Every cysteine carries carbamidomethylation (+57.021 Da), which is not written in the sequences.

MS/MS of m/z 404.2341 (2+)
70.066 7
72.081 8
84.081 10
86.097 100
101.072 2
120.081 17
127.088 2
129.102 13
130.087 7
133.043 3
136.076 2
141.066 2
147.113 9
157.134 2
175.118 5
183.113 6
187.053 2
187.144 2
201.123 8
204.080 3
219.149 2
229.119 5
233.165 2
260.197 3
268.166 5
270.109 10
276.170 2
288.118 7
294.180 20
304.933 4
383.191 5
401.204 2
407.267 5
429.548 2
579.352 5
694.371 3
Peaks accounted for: L/I immonium = 86.097; y2 = 294.180; F immonium = 120.081; y1-H2O = 129.102; K-NH3 immonium = 84.081; internal DAT-H2O = 270.109; y1 = 147.113; a2 = 201.123; y1-NH3 = 130.087; internal DAT = 288.118; b2 = 229.119; b4-H2O = 383.191; y3 = 407.267; y5 = 579.352; y6 = 694.371; y2-H2O = 276.170; b4 = 401.204
ID: LDATIFK [95%]
Modified residues: none; Molecular formula: C38H62N8O11; Matched intensity: 79%; Bond coverage: 5 of 6; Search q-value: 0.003; Source protein: Heat shock 70 kDa protein (DPMN_116257, A0A9D4KMT0); Protein positions: 360-366; Protein's organism: Dreissena polymorpha; Observed mass: 806.454 Da; Residues the ladder does not order: A3-T4

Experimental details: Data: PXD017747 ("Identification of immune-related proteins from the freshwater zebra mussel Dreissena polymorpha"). The sample was taken from Dreissena polymorpha. Enzyme used for proteolysis: trypsin. Data were collected on Q Exactive HF.